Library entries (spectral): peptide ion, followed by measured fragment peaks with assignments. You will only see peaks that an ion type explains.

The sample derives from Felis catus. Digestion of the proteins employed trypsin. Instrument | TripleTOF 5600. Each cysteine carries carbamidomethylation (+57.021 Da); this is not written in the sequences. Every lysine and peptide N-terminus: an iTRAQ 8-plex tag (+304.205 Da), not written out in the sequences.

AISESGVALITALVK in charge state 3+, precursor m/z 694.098
```
305.209, 0.180 <whole tag>
376.244, 0.153 <b1>
451.318, 1.000 <y1>
489.325, 0.161 <b2>
550.394, 0.154 <y2>
558.353, 0.073 <b3-H2O>
705.415, 0.130 <b4>
734.501, 0.120 <y4>
792.435, 0.100 <b5>
831.438, 0.127 <b6-H2O>
835.556, 0.181 <y5>
844.506, 0.087 <y14-NH3^2>
849.458, 0.525 <b6>
948.516, 0.244 <b7>
1019.579, 0.338 <b8>
1132.645, 0.208 <b9>
```
Confidence: almost certain

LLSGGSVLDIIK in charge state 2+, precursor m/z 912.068
```
390.298, 0.278 <a1>
451.318, 1.000 <y1>
531.387, 0.331 <b2>
564.403, 0.300 <y2>
819.480, 0.330 <b6>
918.554, 0.249 <b7>
1004.664, 0.205 <y6>
1031.626, 0.300 <b8>
1146.677, 0.727 <b9>
1259.745, 0.270 <b10>
1405.854, 0.541 <y11>
```
Confidence: almost certain

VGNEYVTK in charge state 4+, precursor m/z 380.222
```
136.078, 1.000 <immonium Y>
404.281, 0.410 <b1>
451.313, 0.409 <y1>
461.311, 0.234 <b2>
547.342, 0.117 <a3>
552.372, 0.292 <y2>
575.338, 0.324 <b3>
```
Confidence: highly likely

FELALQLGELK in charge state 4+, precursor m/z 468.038
```
305.212, 0.498 <whole tag>
424.290, 0.169 <a1>
451.317, 1.000 <y1>
452.280, 0.791 <b1>
553.329, 0.108 <a2>
581.314, 0.373 <b2>
666.415, 0.110 <a3>
694.411, 0.347 <b3>
750.454, 0.186 <y4>
765.439, 0.358 <b4>
878.541, 0.100 <b5>
```
Confidence: almost certain

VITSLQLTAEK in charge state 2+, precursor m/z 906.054
```
376.288, 0.103 <a1>
404.280, 1.000 <b1>
451.320, 0.233 <y1>
517.358, 0.494 <b2>
580.365, 0.102 <y2>
600.393, 0.109 <b3-H2O>
618.411, 0.136 <b3>
651.396, 0.232 <y3>
752.438, 0.269 <y4>
800.508, 0.160 <b5-H2O>
865.516, 0.075 <y5>
918.589, 0.082 <a6>
946.588, 0.316 <b6>
976.566, 0.080 <y6-NH3>
1059.652, 0.212 <b7>
1106.690, 0.109 <y7>
1142.722, 0.090 <b8-H2O>
1160.714, 0.165 <b8>
1193.705, 0.207 <y8>
1213.754, 0.082 <b9-H2O>
1231.761, 0.112 <b9>
1276.726, 0.075 <y9-H2O>
1294.738, 0.199 <y9>
1407.821, 0.241 <y10>
```
Confidence: almost certain